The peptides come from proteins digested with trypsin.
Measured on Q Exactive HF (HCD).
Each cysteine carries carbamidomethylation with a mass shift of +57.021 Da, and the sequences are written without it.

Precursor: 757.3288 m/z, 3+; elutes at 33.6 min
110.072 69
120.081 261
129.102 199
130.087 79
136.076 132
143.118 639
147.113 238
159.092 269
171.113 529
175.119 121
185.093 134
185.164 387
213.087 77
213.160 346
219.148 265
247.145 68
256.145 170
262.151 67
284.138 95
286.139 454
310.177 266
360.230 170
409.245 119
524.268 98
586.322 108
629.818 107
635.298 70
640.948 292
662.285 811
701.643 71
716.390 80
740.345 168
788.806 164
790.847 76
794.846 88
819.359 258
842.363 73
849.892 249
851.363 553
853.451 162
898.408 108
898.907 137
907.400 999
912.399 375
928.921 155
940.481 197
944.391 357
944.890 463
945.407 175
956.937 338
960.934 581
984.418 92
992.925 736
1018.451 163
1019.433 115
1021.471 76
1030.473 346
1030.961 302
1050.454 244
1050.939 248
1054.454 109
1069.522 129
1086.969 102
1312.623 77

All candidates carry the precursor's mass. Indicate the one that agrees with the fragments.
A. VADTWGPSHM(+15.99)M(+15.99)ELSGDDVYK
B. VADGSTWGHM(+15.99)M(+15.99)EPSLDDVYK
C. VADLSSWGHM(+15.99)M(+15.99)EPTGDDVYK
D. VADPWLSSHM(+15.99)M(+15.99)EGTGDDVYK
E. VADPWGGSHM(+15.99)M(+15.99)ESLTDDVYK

VADPWGGSHM(+15.99)M(+15.99)ESLTDDVYK, choice E. Matched b and y ions by option: 8 for A, 8 for B, 8 for C, 10 for D and 14 for E.

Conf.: 99%
Identified fragments:
mz,ion
907.400,b9
662.285,y17(3+)
992.925,y17(2+)
143.118,a2
851.363,y15(2+)
171.113,b2
944.890,y16(2+)+i
286.139,b3
912.399,y16-64(2+)
944.391,y16(2+)
159.092,immonium W
310.177,y2
819.359,y15-64(2+)
1050.454,y18(2+)
147.113,y1
129.102,y1-18
256.145,PW-28 internal
740.345,y6
185.093,DP-28 internal
136.076,immonium Y
1069.522,y9
409.245,y3
1054.454,b10
524.268,y4
284.138,PW internal
984.418,y17-17(2+)
130.087,y1-17
213.087,DP internal
842.363,y15-18(2+)
110.072,immonium H